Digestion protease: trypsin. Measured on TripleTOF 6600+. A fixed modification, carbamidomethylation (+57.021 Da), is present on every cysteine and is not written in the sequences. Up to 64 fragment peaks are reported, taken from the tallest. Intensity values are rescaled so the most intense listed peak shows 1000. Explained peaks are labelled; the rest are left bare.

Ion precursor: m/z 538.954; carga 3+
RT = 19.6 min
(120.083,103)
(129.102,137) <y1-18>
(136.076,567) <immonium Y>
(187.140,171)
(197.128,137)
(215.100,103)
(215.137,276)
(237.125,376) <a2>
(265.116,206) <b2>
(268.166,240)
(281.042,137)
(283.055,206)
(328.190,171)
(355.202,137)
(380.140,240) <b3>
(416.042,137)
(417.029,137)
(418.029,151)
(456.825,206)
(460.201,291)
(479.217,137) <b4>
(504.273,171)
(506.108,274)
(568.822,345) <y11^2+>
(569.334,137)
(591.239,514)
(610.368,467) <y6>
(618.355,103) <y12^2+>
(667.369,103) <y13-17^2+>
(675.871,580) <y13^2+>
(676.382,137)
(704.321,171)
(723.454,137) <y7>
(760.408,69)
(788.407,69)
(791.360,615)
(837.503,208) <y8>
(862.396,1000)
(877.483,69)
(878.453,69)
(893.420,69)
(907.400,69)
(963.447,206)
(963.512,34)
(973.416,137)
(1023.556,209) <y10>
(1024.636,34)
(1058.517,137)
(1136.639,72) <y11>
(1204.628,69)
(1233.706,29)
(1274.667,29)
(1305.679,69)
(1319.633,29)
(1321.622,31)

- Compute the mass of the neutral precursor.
  1613.840 Da, from (m/z − 1.00728) × 3.

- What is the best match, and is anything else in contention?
  YTDVIGENLGGHVIK
ID confidence: very high, 99%